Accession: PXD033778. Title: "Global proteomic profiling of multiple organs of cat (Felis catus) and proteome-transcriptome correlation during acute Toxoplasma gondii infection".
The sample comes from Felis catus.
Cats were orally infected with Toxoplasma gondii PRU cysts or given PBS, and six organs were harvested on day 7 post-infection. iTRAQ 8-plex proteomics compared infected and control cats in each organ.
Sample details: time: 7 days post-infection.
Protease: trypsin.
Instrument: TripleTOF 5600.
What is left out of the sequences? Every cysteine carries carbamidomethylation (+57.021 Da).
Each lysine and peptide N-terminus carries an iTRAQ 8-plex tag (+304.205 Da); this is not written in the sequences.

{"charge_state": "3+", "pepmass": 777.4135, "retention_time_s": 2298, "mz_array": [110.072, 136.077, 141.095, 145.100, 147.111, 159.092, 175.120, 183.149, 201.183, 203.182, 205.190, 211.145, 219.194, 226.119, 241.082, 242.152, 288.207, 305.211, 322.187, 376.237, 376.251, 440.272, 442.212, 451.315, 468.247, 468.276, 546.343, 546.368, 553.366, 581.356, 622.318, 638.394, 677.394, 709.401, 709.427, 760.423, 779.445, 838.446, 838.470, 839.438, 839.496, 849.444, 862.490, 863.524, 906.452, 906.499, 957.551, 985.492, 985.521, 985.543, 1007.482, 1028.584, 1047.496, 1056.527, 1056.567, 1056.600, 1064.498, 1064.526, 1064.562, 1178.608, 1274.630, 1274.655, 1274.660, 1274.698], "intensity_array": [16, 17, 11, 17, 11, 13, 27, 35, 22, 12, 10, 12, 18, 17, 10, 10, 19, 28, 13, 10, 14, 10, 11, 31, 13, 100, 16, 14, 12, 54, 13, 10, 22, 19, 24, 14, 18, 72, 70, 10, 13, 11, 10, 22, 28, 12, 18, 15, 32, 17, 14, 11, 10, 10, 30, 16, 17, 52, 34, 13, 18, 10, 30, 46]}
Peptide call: YLQEFAPLGTGGGLYHFR, 0.99
Molecular formula: C103[13C]7H160N27[15N]O28
Calculated monoisotopic mass: 2329.2162 Da
Precursor mass error: +1.1 ppm
Intensity explained: 47%
Backbone bonds with an ion: 12 of 17
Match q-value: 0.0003
From protein: GDP-mannose pyrophosphorylase A (GMPPA, A0ABI7ZGH5)
Protein positions: 82-99
Residues whose order the peaks leave open: P7-L8, G9-T10, G12-L14, Y15-H16
Matched peaks: 110.072 is H immonium; 136.077 is Y immonium; 175.120 is y1; 183.149 is internal PL-CO; 211.145 is internal PL; 242.152 is internal LQ; 305.211 is cleaved tag; 322.187 is y2; 442.212 is y3-NH3; 468.276 is b1; 553.366 is a2; 581.356 is b2; 622.318 is y4; 709.427 is b3; 838.470 is b4; 849.444 is y7; 906.452 is y8; 985.521 is b5; 1047.496 is y10-NH3; 1056.567 is b6; 1064.526 is y10; 1274.660 is y12